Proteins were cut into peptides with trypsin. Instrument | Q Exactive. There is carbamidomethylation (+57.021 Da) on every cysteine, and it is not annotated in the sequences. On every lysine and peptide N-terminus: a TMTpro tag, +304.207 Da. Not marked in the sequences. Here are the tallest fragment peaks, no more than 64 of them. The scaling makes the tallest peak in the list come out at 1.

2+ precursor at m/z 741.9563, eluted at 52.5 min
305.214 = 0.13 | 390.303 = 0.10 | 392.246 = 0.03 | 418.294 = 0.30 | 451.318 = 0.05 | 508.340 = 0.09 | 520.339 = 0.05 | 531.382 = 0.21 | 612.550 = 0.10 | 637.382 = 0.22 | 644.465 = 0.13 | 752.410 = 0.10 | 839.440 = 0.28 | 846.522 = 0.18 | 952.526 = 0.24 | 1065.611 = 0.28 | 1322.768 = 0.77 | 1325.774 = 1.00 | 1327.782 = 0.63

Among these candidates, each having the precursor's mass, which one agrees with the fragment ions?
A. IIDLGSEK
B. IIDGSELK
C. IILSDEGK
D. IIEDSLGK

Result: C, IILSDEGK.

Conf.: firm
Interpreted peaks: 305.214 cleaved tag; 390.303 a_1; 418.294 b_1; 451.318 y_1; 508.340 y_2; 531.382 b_2; 637.382 y_3; 644.465 b_3; 752.410 y_4; 839.440 y_5; 846.522 b_5; 952.526 y_6; 1065.611 y_7